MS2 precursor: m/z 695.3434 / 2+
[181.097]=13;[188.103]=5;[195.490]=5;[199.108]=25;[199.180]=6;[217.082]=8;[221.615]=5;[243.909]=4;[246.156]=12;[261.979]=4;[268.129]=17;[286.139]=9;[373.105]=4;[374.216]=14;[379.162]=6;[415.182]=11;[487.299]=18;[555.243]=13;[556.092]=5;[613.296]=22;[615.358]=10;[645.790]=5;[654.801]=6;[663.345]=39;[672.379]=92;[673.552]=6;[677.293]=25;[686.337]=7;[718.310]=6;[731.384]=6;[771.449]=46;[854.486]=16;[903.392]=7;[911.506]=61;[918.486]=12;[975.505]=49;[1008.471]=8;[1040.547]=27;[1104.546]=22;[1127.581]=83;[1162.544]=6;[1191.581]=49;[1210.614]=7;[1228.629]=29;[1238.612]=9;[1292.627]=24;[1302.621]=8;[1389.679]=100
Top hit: PTSEGM(ox)VGQLQAR
Est. probability: 99%
Modified residues: oxidation on M6 | Chemical formula: C56H96N18O21S | Matched intensity: 84% | Bond coverage: 11 of 12 | Protein: RuvB-like protein 2 (RVB2, Q12464) | Position in protein: 39-51 | Protein's organism: Saccharomyces cerevisiae | Precursor neutral mass: 1388.672 Da | Stretches of unproven order: A12-R13
Interpreted peaks: y2 (246.156), y3 (374.216), y4 (487.299), y5 (615.358), y6 (672.379), y7 (771.449), y8 (918.486), y9 (975.505), y10 (1104.546), y11 (1191.581), y12 (1292.627), b2 (199.108), b3 (286.139), b4 (415.182), b7 (718.310), b9 (903.392), y8-CH4SO (854.486), y9-CH4SO (911.506), y10-CH4SO (1040.547), y11-CH4SO (1127.581), y12-CH4SO (1228.629), b2-H2O (181.097), b3-H2O (268.129), b6-CH4SO (555.243), precursor-CH4SO^2 (663.345), precursor-H2O^2 (686.337), precursor (1389.679), internal SE (217.082)

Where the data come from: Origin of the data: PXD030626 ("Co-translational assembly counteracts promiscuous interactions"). Material from Saccharomyces cerevisiae was analysed. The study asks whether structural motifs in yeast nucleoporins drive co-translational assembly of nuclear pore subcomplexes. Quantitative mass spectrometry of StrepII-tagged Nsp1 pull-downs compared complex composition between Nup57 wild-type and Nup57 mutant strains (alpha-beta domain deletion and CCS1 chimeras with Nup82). The sample: material: affinity pull-down eluate. Protease used: trypsin. The instrument was Orbitrap Fusion Lumos. Fragments with a clear isotope pattern were recalculated as singly charged ions.